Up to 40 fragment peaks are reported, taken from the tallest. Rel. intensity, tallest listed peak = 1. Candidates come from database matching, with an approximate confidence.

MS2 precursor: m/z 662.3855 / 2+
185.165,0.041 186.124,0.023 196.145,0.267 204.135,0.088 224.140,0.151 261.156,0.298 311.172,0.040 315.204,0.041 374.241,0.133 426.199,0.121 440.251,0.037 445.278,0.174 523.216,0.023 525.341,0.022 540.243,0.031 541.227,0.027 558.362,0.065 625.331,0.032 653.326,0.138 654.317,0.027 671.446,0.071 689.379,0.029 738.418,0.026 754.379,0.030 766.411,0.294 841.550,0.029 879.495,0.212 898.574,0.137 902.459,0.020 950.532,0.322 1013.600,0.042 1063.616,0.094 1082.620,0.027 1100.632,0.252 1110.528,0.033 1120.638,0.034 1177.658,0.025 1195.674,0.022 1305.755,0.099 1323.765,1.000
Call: QLS(-18.01)DGGLLIAIGGK
Match confidence: very low
Peak labels: [(1323.765, "precursor"), (950.532, "b10"), (261.156, "y3"), (766.411, "b8"), (879.495, "b9"), (445.278, "y5"), (224.140, "b2-18"), (653.326, "b7"), (898.574, "y10"), (374.241, "y4"), (426.199, "b4"), (1063.616, "b11"), (204.135, "y2"), (671.446, "y7"), (558.362, "y6"), (1013.600, "y11"), (311.172, "b3"), (1120.638, "b12"), (625.331, "a7"), (540.243, "b6"), (841.550, "y9"), (1082.620, "y12"), (738.418, "a8"), (1177.658, "b13"), (186.124, "y2-18"), (523.216, "b6-17")]

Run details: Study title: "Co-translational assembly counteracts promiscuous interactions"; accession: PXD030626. Source species: Saccharomyces cerevisiae. Digested with trypsin. Instrument used: Orbitrap Fusion Lumos. Charge deconvolution was applied to those fragments whose charge was readable.